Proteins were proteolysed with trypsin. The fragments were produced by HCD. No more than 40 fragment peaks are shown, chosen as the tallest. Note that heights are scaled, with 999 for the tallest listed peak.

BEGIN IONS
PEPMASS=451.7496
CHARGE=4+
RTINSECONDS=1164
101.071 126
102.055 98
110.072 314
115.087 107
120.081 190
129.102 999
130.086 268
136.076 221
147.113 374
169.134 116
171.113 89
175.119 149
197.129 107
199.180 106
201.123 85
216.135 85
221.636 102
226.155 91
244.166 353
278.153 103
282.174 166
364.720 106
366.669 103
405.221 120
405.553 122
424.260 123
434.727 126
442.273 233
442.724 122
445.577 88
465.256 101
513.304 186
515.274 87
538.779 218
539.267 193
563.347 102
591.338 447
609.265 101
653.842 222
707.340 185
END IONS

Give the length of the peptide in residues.
The peptide is 17 residues long.

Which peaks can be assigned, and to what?
m/z 147.113: y1
m/z 244.166: y2
m/z 442.273: y4
m/z 221.636: y4++
m/z 513.304: y5
m/z 364.720: y7++
m/z 405.221: y12+++
m/z 201.123: b2
m/z 591.338: b5
m/z 538.779: b10++
m/z 129.102: y1-H2O
m/z 130.086: y1-NH3
m/z 226.155: y2-H2O
m/z 424.260: y4-H2O
m/z 465.256: b9-H2O++
m/z 216.135: int(SK)
m/z 102.055: E immonium
m/z 110.072: H immonium
m/z 405.553: y12+++ 13C

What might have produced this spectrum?
ISRPHPSTAESKAPTPK, probability 99%